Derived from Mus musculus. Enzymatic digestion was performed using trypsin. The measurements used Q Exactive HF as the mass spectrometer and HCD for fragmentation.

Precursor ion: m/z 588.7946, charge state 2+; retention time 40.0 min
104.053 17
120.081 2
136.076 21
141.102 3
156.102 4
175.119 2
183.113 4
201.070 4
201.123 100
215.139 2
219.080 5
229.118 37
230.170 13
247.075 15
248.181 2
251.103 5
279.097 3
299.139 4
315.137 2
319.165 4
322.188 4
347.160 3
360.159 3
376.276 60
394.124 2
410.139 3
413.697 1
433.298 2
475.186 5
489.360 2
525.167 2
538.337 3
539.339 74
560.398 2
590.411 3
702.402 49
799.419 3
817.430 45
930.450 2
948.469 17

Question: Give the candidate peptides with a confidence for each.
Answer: {"DIMDYYK(+229.16)": "98%"}

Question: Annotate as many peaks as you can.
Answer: 104.053 = immonium M; 136.076 = immonium Y; 201.123 = a(2); 219.080 = MD-CO internal; 229.118 = b(2); 230.170 = intact tag; 247.075 = MD internal; 251.103 = DY-CO internal; 279.097 = DY internal; 360.159 = b(3); 376.276 = y(1); 410.139 = MDY internal; 475.186 = b(4); 539.339 = y(2); 702.402 = y(3); 799.419 = y(4)-H2O; 817.430 = y(4); 948.469 = y(5)

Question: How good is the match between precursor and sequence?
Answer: From the calculated m/z, 588.7941, an error of +0.9 ppm follows.

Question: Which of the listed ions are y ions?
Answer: y1, y2, y3, y4 and y5.